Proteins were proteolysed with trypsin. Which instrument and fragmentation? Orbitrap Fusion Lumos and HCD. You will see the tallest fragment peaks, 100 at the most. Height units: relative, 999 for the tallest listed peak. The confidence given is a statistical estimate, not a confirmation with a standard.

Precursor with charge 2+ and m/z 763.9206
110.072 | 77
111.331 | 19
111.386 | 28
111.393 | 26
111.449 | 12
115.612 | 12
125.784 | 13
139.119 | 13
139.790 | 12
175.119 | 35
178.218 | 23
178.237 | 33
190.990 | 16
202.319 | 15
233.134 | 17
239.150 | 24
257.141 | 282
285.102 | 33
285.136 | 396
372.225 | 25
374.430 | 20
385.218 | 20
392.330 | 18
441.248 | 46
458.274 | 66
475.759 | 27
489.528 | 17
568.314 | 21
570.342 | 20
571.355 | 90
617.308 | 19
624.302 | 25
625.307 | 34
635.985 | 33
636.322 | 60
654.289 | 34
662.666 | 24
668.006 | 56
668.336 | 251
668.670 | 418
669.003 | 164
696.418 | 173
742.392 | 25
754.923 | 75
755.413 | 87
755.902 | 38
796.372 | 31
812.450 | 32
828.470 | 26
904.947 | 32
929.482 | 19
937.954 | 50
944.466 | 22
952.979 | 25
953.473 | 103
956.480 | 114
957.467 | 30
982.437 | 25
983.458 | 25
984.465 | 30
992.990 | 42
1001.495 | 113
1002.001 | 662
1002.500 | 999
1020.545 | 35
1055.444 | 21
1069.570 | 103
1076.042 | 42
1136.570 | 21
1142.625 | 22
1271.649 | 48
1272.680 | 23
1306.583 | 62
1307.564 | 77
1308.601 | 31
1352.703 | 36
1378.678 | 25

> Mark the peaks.
175.119 → y1
239.150 → b2-NH3
385.218 → b3
441.248 → y4-NH3
458.274 → y4
571.355 → y5
636.322 → y11++
668.336 → b12-NH3++
754.923 → p-H2O++
755.413 → p-NH3++
828.470 → y7
956.480 → b8
1069.570 → b9
1142.625 → y10
1271.649 → y11
1352.703 → b12

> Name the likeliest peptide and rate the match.
VREQSVQEIPVSR (confidence 99%)